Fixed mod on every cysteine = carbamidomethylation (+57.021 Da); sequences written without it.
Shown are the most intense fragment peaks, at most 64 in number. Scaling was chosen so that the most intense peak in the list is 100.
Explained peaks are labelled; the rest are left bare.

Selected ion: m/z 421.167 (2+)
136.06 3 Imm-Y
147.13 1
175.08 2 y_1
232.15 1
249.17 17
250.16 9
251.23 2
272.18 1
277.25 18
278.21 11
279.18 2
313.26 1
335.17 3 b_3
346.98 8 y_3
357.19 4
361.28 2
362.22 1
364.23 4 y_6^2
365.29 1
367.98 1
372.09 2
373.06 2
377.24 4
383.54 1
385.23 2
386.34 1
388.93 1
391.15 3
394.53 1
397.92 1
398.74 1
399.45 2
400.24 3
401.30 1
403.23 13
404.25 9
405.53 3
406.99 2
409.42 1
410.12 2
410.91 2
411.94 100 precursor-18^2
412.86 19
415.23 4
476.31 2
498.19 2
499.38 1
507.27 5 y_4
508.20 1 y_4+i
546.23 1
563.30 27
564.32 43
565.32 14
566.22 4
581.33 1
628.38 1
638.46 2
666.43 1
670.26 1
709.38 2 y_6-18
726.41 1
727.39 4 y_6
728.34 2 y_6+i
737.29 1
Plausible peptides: {"NGYCDGR": 0.80, "NYGCDGR": 0.05}
Observed mass: 840.319 Da

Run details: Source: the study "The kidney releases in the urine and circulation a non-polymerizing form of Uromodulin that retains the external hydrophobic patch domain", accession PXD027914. Species of origin: Homo sapiens. Sample conditions: method: Orbitrap Fusion Lumos, trypsin digest, CID. enzyme=trypsin. The technique used to fragment the peptides was CID. Fragment tolerance: 0.5 m/z.